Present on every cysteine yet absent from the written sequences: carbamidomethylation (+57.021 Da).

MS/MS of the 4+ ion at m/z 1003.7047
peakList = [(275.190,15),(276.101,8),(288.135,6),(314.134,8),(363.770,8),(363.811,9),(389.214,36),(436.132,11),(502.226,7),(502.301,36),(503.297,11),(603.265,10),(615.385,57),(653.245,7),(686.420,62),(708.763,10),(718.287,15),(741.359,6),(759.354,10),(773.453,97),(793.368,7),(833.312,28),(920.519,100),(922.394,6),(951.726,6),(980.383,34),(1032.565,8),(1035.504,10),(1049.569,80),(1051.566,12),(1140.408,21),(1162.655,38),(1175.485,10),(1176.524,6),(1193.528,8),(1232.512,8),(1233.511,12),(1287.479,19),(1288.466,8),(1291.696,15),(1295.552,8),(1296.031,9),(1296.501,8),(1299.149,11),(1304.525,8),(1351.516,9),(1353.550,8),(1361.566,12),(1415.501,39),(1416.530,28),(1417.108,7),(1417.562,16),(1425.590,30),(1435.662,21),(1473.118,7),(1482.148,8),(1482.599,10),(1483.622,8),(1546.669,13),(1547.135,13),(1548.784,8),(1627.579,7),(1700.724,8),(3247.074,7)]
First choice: KTEEDDDFCM[Oxidation]QPDTSLYKEDGSLEIEFSALLDVR
Certainty: 0.99
Modified residues: oxidation on M10
Precursor error: -0.7 ppm
Intensity explained: 69%
Protein: Coilin (COIL, Q8RWK8)
Stretches of unproven order: K1-D5, M10-Q11, P12-D13, T14-D20, G21-S22, D32-R34
Fragment matches: 276.101 int(M[Oxidation]Q) | 314.134 int(PDT) | 389.214 y3 | 436.132 int(CM[Oxidation]Q) | 502.301 y4 | 603.265 b5 | 615.385 y5 | 686.420 y6 | 718.287 b6 | 773.453 y7 | 833.312 b7 | 920.519 y8 | 980.383 b8 | 1049.569 y9 | 1140.408 b9 | 1162.655 y10 | 1232.512 b20++ | 1291.696 y11 | 1296.031 b22-NH3++ | 1299.149 y23++ | 1304.525 b22++ | 1351.516 b11-CH4SO | 1415.501 b11 | 1425.590 b24++ | 1473.118 b25-H2O++ | 1482.148 b25++ | 1546.669 b26++ | 1627.579 b13

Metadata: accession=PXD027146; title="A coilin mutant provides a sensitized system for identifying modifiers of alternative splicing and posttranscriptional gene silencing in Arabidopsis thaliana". The origin of the sample is Arabidopsis thaliana. Sample conditions: strain: Col-0; material: seedlings; time: 2 weeks old. Digested with trypsin. MS instrument: Q Exactive | fragmentation: HCD.